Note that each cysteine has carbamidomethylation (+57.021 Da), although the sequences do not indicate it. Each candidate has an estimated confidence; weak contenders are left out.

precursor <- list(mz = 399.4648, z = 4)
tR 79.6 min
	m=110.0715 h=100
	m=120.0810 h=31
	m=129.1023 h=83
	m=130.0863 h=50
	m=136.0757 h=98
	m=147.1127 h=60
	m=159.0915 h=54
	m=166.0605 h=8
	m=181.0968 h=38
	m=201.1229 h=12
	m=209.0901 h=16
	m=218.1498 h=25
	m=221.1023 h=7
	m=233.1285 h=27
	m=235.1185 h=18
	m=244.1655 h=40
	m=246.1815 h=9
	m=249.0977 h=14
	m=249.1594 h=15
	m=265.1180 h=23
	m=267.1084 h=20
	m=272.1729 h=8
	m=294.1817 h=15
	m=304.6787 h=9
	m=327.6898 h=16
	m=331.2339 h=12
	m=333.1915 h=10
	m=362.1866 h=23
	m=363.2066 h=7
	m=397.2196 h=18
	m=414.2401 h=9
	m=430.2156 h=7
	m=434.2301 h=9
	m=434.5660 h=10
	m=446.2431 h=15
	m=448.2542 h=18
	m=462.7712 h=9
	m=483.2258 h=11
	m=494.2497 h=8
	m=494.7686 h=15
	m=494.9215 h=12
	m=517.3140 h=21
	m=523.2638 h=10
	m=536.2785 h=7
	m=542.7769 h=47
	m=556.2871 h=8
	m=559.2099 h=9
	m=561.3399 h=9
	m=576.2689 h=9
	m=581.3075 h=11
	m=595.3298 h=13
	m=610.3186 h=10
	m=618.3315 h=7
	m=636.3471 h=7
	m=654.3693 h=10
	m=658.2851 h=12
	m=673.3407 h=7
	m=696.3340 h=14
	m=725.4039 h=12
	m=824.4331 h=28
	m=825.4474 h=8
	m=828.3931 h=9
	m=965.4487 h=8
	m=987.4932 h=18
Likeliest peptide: LYEHEVVAHWIAK
Match confidence: secure, 99%
Competing matches: nothing close
Mods: none; Molecular formula: C76H111N19O19; Monoisotopic mass: 1593.8304 Da; Error: -0.2 ppm; Protein match: Acyl-CoA dehydrogenase family member 11 (Acad11, Q80XL6); Protein positions: 663-675; Species: Mus musculus
What each peak is: 110.0715: imm. H, 136.0757: imm. Y, 129.1023: y1-18, 147.1127: y1, 159.0915: imm. W, 130.0863: y1-17, 218.1498: y2, 517.3140: y4, 267.1084: internal EH, 397.2196: y10^3+, 327.6898: y5^2+, 249.1594: a2, 249.0977: internal EH-18, 595.3298: y10^2+, 331.2339: y3, 201.1229: y2-17, 725.4039: y6, 654.3693: y5, 494.2497: internal VAHW, 363.2066: y6^2+

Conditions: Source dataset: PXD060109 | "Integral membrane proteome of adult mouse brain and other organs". Sample organism: Mus musculus. The sample: genotype: wild type; material: kidney; extract: integral membrane fraction (carbonate-extracted); time: adult. The protein sample was treated with trypsin for digestion.